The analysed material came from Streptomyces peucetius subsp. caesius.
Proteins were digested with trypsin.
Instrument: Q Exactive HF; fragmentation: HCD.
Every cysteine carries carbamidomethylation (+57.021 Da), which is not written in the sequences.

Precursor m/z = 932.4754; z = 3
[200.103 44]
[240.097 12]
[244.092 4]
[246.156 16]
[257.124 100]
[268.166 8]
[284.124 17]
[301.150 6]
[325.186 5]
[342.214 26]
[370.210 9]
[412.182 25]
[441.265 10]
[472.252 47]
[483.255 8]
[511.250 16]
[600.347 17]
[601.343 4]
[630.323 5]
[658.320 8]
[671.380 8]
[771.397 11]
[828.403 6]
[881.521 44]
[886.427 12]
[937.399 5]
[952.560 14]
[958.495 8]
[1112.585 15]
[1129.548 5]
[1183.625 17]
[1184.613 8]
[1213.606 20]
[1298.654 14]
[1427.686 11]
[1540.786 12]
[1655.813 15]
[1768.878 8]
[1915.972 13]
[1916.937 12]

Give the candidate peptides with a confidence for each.
1. AQGLPADQVFLDLEDACAPLAKPEAR | 99%

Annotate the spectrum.
200.103 b2, 240.097 b3-NH3, 244.092 internal DQ, 246.156 y2, 257.124 b3, 268.166 internal GLP, 284.124 internal PAD, 342.214 a4, 370.210 b4, 412.182 internal PADQ, 441.265 y8++, 472.252 y4, 511.250 internal PADQV, 600.347 y5, 658.320 internal PADQVF, 671.380 y6, 828.403 y15++, 881.521 y8, 952.560 y9, 958.495 y17++, 1112.585 y10, 1129.548 y20++, 1183.625 y11, 1213.606 y22++, 1298.654 y12, 1427.686 y13, 1540.786 y14, 1655.813 y15, 1768.878 y16, 1915.972 y17

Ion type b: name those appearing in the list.
b2, b3 and b4.